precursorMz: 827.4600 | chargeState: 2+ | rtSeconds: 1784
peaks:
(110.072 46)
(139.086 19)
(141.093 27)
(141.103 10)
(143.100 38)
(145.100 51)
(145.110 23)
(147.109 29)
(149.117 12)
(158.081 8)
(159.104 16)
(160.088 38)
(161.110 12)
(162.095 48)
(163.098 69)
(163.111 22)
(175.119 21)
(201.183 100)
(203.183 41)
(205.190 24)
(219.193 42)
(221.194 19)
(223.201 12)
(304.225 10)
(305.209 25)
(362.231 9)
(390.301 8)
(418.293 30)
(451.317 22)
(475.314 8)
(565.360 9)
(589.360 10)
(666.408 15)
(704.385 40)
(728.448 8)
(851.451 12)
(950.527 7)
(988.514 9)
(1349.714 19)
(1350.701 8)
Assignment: (+304.21)-LGNDFHTNK(+304.21) (prob. 0.99)
Mods: an iTRAQ 8-plex tag on the N-terminus and an iTRAQ 8-plex tag on K9; Elemental formula: C59[13C]14H116N20[15N]2O21; Precursor error: -2.5 ppm; Matched intensity: 25%; Bond coverage: 8 of 8; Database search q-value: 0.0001; Protein: Small ribosomal subunit protein eS17 (RPS17, P08708); Species: Homo sapiens; Residues whose order the peaks leave open: none
Fragment assignments: 451.317 = y1, 565.360 = y2, 666.408 = y3, 950.527 = y5, 418.293 = b1, 475.314 = b2, 589.360 = b3, 704.385 = b4, 851.451 = b5, 988.514 = b6, 390.301 = a1, 110.072 = H immonium, 305.209 = whole tag

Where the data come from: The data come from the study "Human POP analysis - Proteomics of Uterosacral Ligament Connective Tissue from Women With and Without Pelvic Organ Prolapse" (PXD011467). The sample comes from Homo sapiens. Recorded for this sample: material: uterosacral ligament connective tissue. Cleaved with trypsin. Analysis was carried out on Q Exactive.